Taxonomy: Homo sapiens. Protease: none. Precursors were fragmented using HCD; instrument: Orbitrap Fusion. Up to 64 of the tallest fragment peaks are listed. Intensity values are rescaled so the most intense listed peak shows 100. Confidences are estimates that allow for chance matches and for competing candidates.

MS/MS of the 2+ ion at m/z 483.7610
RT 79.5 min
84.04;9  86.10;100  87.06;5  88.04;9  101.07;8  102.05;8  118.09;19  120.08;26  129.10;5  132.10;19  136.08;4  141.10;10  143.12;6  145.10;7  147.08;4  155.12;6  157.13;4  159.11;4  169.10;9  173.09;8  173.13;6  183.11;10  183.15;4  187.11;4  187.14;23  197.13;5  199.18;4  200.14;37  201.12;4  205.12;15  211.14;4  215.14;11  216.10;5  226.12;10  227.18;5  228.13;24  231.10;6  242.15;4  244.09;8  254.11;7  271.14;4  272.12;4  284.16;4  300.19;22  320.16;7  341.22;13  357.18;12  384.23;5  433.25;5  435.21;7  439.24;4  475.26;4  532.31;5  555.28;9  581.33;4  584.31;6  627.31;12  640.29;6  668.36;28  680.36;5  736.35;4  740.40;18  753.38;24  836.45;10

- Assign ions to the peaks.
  {"118.09": "y1 +V", "205.12": "y2 +S", "435.21": "y4 +TE", "173.09": "b2 +TA", "320.16": "b3 +F", "433.25": "b4 +L", "532.31": "b5 +V", "187.11": "y2-H2O", "145.10": "a2", "84.04": "imm(E-H2O)", "86.10": "imm(L/I)", "102.05": "imm(E)", "120.08": "imm(F)"}

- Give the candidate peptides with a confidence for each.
  TAFLVTESV
Assignment confidence: 99%